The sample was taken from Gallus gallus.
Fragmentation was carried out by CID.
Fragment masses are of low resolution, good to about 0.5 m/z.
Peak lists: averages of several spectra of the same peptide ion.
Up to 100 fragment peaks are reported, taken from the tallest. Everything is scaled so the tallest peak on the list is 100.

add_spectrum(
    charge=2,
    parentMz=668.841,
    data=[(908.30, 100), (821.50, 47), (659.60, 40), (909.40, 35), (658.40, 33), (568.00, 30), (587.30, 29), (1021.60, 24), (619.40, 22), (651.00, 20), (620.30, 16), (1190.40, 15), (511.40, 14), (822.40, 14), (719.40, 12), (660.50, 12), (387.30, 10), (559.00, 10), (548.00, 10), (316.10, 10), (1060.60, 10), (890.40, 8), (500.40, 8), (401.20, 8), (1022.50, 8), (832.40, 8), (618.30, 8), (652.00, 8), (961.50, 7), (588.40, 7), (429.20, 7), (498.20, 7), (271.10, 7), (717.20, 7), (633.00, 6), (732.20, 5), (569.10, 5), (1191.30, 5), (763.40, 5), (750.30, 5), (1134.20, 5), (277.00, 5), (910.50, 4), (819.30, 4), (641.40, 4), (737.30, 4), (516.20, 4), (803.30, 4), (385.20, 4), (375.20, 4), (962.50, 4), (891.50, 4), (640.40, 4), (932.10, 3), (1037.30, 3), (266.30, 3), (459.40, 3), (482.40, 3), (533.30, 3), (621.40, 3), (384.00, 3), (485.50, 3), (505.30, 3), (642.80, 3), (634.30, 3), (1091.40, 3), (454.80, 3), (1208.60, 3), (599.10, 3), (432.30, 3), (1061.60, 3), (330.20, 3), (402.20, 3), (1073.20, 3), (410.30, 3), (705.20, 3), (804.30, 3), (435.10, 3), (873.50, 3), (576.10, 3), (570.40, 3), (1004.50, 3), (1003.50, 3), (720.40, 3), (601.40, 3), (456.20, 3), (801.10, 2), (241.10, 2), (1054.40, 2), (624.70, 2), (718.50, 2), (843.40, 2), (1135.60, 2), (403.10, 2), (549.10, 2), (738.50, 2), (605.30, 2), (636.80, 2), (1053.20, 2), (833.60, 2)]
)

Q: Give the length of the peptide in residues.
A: 12 residues.

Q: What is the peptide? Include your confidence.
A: VCLLSYASLCHK (prob. 99%)

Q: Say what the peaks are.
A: b3 = 316.10, y3 = 387.30, a4 = 401.20, b4 = 429.20, y4 = 500.40, y9^2 = 511.40, b5 = 516.20, y10-H2O^2 = 559.00, y10^2 = 568.00, y5 = 587.30, y5 iso1 = 588.40, y11^2 = 619.40, y6-H2O = 640.40, y6-NH3 = 641.40, y6 = 658.40, precursor-H2O^2 = 659.60, b7 = 750.30, y7 = 821.50, y7 iso1 = 822.40, y8-H2O = 890.40, y8 = 908.30, y8 iso1 = 909.40, y9-NH3 = 1004.50, y9 = 1021.60, y9 iso1 = 1022.50, b11 = 1190.40, b11 iso1 = 1191.30